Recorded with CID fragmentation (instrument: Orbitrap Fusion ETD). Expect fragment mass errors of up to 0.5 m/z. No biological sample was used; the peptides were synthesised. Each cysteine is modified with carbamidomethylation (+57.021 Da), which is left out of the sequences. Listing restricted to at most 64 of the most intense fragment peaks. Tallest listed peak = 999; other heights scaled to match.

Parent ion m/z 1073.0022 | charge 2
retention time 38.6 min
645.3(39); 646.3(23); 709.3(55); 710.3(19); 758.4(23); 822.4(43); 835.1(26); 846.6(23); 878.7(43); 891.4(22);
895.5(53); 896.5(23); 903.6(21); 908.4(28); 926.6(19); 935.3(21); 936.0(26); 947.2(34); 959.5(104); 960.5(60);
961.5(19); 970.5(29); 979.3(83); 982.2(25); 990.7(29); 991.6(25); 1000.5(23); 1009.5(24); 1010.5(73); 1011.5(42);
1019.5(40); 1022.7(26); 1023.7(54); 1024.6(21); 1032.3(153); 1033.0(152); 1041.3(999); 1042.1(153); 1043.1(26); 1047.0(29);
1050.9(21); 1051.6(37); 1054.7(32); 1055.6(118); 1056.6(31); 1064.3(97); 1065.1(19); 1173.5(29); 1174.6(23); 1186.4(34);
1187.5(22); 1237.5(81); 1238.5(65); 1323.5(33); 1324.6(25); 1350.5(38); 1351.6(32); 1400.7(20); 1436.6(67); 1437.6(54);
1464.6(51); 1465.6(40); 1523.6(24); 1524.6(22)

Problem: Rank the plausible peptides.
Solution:
1. TSSNSGFNLYDHLSNM[Oxidation]LTK (prob. 99%)

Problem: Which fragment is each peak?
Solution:
ion	m/z
y6+	709.3
y7+	822.4
y8+	959.5
y10+	1237.5
y11+	1350.5
y12+	1464.6
y17++	979.3
b9+	908.4
b11+	1186.4
b12+	1323.5
b13+	1436.6
b14+	1523.6
b9-NH3+	891.4
y6+ isotope	710.3
y8+ isotope	960.5
b11+ isotope	1187.5
y10+ isotope	1238.5
b12+ isotope	1324.6
y11+ isotope	1351.6
b13+ isotope	1437.6
y12+ isotope	1465.6
b14+ isotope	1524.6

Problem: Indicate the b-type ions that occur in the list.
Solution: b9, b11, b12, b13 and b14.

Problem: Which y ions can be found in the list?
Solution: y6, y7, y8, y10, y11, y12 and y17.